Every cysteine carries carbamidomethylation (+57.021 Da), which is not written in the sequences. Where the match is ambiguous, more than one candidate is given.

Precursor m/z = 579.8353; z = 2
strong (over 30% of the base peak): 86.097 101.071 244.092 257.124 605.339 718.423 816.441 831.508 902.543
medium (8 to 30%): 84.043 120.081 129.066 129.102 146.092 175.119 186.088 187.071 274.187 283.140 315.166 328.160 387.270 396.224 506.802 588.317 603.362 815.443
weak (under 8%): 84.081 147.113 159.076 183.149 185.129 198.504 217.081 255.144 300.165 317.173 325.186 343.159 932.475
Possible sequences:
#1 AGQALLW(diox)LVR (fairly high)
Modified residues: dioxidation on W7
Chemical formula: C53H87N15O14
Calculated mass: 1157.6557 Da
Precursor error: +0.3 ppm
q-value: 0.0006
Protein match: Glycolipid transfer protein domain-containing protein (SMACR_01205, A0A8S8ZVZ2)
Location: 100-109
Observed mass: 1157.656 Da
What each peak is:
84.043 imm(Q-NH3)
86.097 imm(L/I)
101.071 a2
129.066 b2
175.119 y1
185.129 AL internal
186.088 GQ internal
257.124 b3
274.187 y2
300.165 a4
328.160 b4
387.270 y3
588.317 y4-NH3
605.339 y4
718.423 y5
831.508 y6
902.543 y7

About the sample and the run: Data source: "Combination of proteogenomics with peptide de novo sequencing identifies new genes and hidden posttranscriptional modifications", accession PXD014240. The sample under study is from Sordaria macrospora. Conditions of this sample: strain: R19027 (wild type); genotype: wild type; genome: PRJNA391581; material: mycelium; time: 7 days; medium: BMM liquid medium; method: trypsin digestion, pH 8. Enzymatic digestion was performed using trypsin.